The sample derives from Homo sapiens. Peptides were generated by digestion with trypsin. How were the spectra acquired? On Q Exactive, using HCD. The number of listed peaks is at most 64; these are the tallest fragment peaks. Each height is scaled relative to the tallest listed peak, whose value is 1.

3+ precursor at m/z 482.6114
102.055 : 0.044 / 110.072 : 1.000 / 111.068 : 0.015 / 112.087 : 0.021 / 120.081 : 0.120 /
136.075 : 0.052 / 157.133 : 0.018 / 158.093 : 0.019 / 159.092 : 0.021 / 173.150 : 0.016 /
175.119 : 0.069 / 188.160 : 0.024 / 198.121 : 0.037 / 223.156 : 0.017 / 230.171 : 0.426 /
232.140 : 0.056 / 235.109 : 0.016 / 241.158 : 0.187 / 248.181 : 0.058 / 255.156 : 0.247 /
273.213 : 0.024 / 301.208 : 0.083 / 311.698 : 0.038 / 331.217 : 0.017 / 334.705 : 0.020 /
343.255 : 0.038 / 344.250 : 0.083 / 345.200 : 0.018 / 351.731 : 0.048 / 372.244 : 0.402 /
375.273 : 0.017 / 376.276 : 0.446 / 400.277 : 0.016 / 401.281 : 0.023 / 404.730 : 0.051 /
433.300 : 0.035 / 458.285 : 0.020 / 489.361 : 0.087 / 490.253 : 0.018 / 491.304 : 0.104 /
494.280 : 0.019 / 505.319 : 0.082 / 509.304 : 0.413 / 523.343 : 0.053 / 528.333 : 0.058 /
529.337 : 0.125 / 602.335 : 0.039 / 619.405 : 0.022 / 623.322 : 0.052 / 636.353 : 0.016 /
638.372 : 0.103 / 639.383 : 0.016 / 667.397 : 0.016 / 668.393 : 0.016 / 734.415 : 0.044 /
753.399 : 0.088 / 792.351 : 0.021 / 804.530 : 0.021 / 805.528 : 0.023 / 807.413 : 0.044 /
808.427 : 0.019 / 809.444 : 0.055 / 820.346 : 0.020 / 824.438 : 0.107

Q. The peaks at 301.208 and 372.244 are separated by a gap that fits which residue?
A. Gap 71.036: alanine (A), residue mass 71.037.

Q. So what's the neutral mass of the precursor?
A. 1444.812 Da. Working: subtract the proton mass 1.00728 from the m/z, then multiply by 3.

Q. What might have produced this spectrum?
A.
1. [TMT6plex]-AAHLADFDK[TMT6plex], 99%

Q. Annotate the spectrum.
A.
ion	m/z
imm. H	110.072
y_1	376.276
whole tag	230.171
b_3	509.304
b_2	372.244
b_3²⁺	255.156
imm. F	120.081
y_5	824.438
y_2	491.304
y_3	638.372
y_4	753.399
b_1	301.208
a_2	344.250
b_6²⁺	404.730
y_5-NH3	807.413
b_4²⁺	311.698
a_1	273.213

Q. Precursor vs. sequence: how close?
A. m/z calculated: 482.6099. Resulting error: +3.0 ppm.

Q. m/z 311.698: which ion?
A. The peak at m/z 311.698 belongs to b_4²⁺, i.e. the first 4 residues (AAHL), charge 2+.